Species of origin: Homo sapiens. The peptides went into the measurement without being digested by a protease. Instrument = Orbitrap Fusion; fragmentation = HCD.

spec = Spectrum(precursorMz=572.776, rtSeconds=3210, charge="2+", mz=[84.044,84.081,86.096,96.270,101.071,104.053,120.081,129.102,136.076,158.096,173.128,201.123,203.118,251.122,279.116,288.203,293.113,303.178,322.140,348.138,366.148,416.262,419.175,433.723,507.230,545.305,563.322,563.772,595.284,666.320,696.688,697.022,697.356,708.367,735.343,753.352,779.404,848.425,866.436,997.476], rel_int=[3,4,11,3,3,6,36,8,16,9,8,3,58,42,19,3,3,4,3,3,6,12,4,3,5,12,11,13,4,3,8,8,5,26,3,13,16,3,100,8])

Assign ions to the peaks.
288.203 = y2 +RI | 416.262 = y3 +Q | 545.305 = y4 +E | 708.367 = y5 +Y | 779.404 = y6 +A | 866.436 = y7 +S | 433.723 = y7²⁺ | 997.476 = y8 +M | 279.116 = b2 +FM | 366.148 = b3 +S | 507.230 = b8²⁺ | 848.425 = y7-H2O | 348.138 = b3-H2O | 419.175 = b4-H2O | 251.122 = a2 | 563.772 = prec-H2O²⁺ | 293.113 = int(YE) | 322.140 = int(SAY) | 84.044 = immonium E-H2O | 86.096 = immonium L/I | 101.071 = immonium Q | 104.053 = immonium M | 120.081 = immonium F | 136.076 = immonium Y

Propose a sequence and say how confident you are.
* FMSAYEQRI	very strong

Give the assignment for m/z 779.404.
Ion y6 is the peak at m/z 779.404: the last 6 residues (AYEQRI), charge 1+.

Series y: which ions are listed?
y2, y3, y4, y5, y6, y7 and y8.

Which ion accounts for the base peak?
Peak m/z 866.436 -> y7: the last 7 residues (SAYEQRI), charge 1+.

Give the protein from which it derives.
Splicing factor 3A subunit 2 (SF3A2, Q15428), residues 151 to 159.